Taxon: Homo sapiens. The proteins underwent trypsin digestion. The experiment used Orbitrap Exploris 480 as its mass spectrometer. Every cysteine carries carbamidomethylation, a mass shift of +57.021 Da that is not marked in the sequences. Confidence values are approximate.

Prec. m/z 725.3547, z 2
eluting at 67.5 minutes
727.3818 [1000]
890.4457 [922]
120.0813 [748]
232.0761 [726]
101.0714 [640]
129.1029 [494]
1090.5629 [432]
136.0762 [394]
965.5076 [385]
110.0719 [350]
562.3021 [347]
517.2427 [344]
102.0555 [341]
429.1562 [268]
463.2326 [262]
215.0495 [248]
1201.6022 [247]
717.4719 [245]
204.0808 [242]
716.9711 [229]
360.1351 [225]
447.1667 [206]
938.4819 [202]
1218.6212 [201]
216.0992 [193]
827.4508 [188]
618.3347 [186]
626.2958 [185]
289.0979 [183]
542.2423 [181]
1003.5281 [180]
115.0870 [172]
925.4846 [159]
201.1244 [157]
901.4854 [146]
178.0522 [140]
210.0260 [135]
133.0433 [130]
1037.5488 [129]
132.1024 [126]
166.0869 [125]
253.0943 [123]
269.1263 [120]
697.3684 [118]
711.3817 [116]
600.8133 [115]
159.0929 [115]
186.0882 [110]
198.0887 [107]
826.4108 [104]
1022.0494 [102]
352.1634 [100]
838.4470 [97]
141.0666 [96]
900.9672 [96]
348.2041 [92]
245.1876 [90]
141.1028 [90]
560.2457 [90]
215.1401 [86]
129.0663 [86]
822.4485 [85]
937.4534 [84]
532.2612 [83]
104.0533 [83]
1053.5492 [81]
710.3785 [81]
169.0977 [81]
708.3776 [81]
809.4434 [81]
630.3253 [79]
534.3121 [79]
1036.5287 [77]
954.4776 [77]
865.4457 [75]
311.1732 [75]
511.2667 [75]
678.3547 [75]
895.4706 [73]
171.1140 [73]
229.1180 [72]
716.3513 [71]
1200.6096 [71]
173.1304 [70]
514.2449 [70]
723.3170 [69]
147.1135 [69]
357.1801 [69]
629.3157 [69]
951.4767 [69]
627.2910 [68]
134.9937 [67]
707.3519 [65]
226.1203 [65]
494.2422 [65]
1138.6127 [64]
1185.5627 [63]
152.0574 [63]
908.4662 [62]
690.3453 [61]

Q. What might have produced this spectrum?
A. ACQSIYPLHDVF, firm, 99%

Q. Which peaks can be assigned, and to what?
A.
imm Q	101.0714
imm H	110.0719
imm F	120.0813
imm C(cam)	133.0433
imm Y	136.0762
y_1	166.0869
SI-CO internal	173.1304
QS-H2O internal	198.0887
SI internal	201.1244
a_2	204.0808
QS internal	216.0992
b_2	232.0761
HD internal	253.0943
CQ internal	289.0979
PLH internal	348.2041
HDV internal	352.1634
b_3	360.1351
b_4-H2O	429.1562
b_4	447.1667
PLHD internal	463.2326
YPLH internal	511.2667
y_4	517.2427
b_5-H2O	542.2423
PLHDV internal	562.3021
y_10-H2O^2+	600.8133
y_5	630.3253
b_6	723.3170
y_6	727.3818
y_7	890.4457
y_8	1003.5281
y_9	1090.5629
y_10-H2O	1200.6096
y_10-NH3	1201.6022
y_10	1218.6212